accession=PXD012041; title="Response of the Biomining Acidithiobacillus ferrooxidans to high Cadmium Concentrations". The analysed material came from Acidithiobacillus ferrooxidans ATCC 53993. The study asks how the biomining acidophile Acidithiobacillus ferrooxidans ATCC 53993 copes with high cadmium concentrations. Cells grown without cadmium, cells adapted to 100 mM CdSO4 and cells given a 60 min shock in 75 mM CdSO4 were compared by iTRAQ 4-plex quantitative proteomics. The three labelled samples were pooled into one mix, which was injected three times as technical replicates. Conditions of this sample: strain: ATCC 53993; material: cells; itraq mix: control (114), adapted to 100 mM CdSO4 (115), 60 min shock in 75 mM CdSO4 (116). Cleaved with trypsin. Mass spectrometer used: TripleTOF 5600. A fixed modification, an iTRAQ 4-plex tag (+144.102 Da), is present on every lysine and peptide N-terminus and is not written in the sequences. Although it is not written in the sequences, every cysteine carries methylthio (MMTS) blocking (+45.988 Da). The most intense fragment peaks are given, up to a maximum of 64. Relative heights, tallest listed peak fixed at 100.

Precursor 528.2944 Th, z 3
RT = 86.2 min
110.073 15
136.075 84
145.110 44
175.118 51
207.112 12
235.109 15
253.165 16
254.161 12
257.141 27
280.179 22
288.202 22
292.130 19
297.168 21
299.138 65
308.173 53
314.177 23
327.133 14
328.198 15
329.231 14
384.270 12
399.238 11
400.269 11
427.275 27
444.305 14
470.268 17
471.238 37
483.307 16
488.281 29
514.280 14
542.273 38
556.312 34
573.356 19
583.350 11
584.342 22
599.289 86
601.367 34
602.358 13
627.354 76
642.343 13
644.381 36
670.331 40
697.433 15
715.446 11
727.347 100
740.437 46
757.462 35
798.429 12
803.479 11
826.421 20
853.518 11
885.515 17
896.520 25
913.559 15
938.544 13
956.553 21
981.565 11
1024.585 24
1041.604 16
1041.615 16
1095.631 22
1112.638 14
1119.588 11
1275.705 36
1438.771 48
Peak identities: 175.118 y1 +R, 444.305 y3 +IR, 573.356 y4 +E, 644.381 y5 +A, 757.462 y6 +I, 913.559 y8 +GV, 1041.615 y10 +GA, 1112.638 y11 +A, 1275.705 y12 +Y, 308.173 b1 +Y, 471.238 b2 +Y, 542.273 b3 +A, 599.289 b4 +G, 670.331 b5 +A, 727.347 b6 +G, 826.421 b7 +V, 427.275 y3-17, 556.312 y4-17, 627.354 y5-17, 314.177 y5-17(2+), 740.437 y6-17, 896.520 y8-17, 1024.585 y10-17, 1095.631 y11-17, 280.179 a1, 514.280 a3, 798.429 a7, 207.112 int. YA-28, 235.109 int. YA, 292.130 int. YAG, 470.268 int. AEIR, 136.075 immonium Y, 145.110 tag ion
Assignment: YYAGAGVIAEIRR
How sure: 99%
Lower-ranked matches: none found
Calculated monoisotopic mass: 1581.8749 Da
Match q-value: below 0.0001
Source protein: Small ribosomal subunit protein uS8 (rpsH, B5ELZ3)
Protein positions: 66-78
Species: Acidithiobacillus ferrooxidans